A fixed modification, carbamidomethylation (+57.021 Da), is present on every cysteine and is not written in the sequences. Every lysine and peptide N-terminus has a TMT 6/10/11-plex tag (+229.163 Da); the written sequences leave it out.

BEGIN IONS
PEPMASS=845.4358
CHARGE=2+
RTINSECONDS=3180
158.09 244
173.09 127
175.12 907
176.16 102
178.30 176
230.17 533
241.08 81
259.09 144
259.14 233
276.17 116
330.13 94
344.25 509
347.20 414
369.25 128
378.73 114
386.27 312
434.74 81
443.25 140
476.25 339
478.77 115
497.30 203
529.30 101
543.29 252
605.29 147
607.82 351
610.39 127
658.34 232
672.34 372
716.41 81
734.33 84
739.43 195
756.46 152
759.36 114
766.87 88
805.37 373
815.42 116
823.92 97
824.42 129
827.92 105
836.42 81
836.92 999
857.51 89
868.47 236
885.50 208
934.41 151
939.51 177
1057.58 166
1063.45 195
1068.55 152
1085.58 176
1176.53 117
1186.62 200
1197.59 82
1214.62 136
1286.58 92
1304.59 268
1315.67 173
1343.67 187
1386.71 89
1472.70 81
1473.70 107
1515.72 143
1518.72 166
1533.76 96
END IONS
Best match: RQLEEAEEEATR, probability 99%
PTMs: only the fixed ones
Chemical formula: C66[13C]4H117N20[15N]O27
Monoisotopic mass: 1688.8532 Da
Error: +2.3 ppm
Matched intensity: 77%
Cleavages seen: 11 of 11
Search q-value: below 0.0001
Species: Mus musculus
Order not fixed by the main ion series: none
Annotation: 158.09: y1-NH3, 173.09: internal AT, 175.12: y1, 230.17: tag ion, 241.08: internal EE-H2O, 259.09: internal EE, 259.14: y2-NH3, 276.17: y2, 330.13: internal EEA, 347.20: y3, 386.27: b1, 476.25: y4, 478.77: b6^2, 497.30: b2-NH3, 543.29: b7^2, 605.29: y5, 607.82: b8^2, 610.39: b3-NH3, 672.34: b9^2, 734.33: y6, 739.43: b4-NH3, 756.46: b4, 805.37: y7, 836.42: parent-H2O^2, 836.92: parent-NH3^2, 857.51: a5, 868.47: b5-NH3, 885.50: b5, 934.41: y8, 939.51: b6-NH3, 1057.58: a7, 1063.45: y9, 1068.55: b7-NH3, 1085.58: b7, 1176.53: y10, 1186.62: a8, 1197.59: b8-NH3, 1214.62: b8, 1286.58: y11-H2O, 1304.59: y11, 1315.67: a9, 1343.67: b9

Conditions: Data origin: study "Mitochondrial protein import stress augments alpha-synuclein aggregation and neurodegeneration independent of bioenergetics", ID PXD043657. The biological source of the sample is Mus musculus. Experimental condition: material: spinal cord, Triton X-100 insoluble fraction; extract: 0.5% Triton X-100 insoluble fraction. The proteins underwent trypsin digestion. Data acquired on Orbitrap Fusion Lumos.